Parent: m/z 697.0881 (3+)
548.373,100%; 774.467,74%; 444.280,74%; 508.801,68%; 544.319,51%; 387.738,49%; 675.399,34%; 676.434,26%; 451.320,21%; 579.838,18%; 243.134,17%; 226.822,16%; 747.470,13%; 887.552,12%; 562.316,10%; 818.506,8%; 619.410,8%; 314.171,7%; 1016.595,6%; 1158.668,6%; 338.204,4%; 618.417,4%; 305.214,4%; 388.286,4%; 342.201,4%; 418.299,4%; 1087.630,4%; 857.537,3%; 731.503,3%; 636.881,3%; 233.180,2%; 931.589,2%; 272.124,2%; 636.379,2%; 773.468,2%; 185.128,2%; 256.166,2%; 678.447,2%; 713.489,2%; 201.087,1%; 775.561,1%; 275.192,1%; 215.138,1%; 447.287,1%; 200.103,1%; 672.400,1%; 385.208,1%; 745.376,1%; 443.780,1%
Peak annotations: [(185.128, "internal-AI"), (200.103, "internal-AAG"), (201.087, "internal-Q[+0.9840]A"), (215.138, "internal-LQ[+0.9840]-CO"), (243.134, "internal-LQ[+0.9840]"), (256.166, "internal-AAI"), (272.124, "internal-Q[+0.9840]AA"), (305.214, "intact tag"), (314.171, "internal-LQ[+0.9840]A"), (342.201, "internal-VLQ[+0.9840]"), (385.208, "internal-LQ[+0.9840]AA"), (447.287, "b(2)+"), (451.320, "y(1)+"), (548.373, "y(2)+"), (562.316, "b(3)+"), (619.410, "y(3)+"), (675.399, "b(4)+"), (676.434, "y(4)+"), (747.470, "y(5)+"), (774.467, "b(5)+"), (818.506, "y(6)+"), (887.552, "b(6)+"), (931.589, "y(7)+"), (1016.595, "b(7)+"), (1087.630, "b(8)+"), (1158.668, "b(9)+")]
Likeliest peptide: [+304.2071]-AADIVLQ[+0.9840]AAIAAGAPK[+304.2071] (firm, 99%)
Modified residues: a TMTpro tag on the N-terminus, deamidation on Q7 and a TMTpro tag on K16
Formula: C82[13C]14H163N19[15N]4O27
Error: -0.7 ppm
Bond coverage: 14 of 15
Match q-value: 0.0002
Neutral mass: 2088.242 Da
Residues whose order the peaks leave open: A1-A2

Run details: The enzyme used for digestion was trypsin. For these measurements the instrument was Orbitrap Fusion Lumos.